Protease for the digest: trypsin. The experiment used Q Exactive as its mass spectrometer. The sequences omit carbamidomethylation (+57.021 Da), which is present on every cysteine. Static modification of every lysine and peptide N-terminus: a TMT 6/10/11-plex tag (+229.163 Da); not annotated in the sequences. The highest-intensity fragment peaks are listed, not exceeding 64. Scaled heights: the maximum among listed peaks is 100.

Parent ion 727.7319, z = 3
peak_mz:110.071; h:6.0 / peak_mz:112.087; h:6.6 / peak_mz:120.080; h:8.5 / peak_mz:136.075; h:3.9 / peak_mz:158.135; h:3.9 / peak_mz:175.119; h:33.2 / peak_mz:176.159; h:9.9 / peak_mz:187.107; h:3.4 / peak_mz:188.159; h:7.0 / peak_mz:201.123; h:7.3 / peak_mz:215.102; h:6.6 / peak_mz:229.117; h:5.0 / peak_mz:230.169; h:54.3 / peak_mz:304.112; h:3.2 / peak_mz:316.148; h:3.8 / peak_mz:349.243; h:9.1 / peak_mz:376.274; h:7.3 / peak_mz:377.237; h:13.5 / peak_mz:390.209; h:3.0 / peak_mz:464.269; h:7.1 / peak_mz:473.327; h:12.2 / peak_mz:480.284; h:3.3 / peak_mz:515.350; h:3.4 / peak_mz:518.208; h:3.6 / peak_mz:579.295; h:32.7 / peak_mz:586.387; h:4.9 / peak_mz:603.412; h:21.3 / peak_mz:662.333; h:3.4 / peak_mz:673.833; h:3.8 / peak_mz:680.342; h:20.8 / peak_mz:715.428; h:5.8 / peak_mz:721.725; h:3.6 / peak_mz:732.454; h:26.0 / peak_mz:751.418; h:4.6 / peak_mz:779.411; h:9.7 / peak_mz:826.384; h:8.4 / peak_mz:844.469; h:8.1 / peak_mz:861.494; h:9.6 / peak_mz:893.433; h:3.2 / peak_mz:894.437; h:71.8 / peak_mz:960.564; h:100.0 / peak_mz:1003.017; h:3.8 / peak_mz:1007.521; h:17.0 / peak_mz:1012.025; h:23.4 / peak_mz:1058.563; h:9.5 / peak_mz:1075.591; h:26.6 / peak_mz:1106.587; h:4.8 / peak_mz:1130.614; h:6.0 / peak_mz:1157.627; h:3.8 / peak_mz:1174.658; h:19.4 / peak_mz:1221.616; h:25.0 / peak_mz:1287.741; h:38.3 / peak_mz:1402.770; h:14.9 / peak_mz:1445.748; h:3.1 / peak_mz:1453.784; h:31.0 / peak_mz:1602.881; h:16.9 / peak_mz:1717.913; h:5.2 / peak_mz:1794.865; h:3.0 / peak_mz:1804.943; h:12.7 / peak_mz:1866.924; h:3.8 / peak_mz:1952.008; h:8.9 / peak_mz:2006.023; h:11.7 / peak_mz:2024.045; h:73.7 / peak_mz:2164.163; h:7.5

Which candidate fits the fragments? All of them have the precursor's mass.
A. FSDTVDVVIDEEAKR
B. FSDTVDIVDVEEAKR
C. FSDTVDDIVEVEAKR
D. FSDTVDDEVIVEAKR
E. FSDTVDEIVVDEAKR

Candidate B.

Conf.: very high
Peak labels: 175.119 = y1, 603.412 = y3, 732.454 = y4, 861.494 = y5, 960.564 = y6, 1075.591 = y7, 1174.658 = y8, 1287.741 = y9, 1402.770 = y10, 751.418 = y11++, 1602.881 = y12, 1717.913 = y13, 1804.943 = y14, 377.237 = b1, 464.269 = b2, 579.295 = b3, 680.342 = b4, 779.411 = b5, 894.437 = b6, 1007.521 = b7, 1106.587 = b8, 1221.616 = b9, 515.350 = y2-NH3, 586.387 = y3-NH3, 715.428 = y4-NH3, 844.469 = y5-NH3, 1058.563 = y7-NH3, 1157.627 = y8-NH3, 662.333 = b4-H2O, 349.243 = a1, 721.725 = prec-H2O+++, 187.107 = int(VD-CO), 201.123 = int(TV), 215.102 = int(VD), 229.117 = int(DI), 304.112 = int(SDT), 316.148 = int(DTV), 112.087 = immonium R-NH3, 120.080 = immonium F, 230.169 = whole tag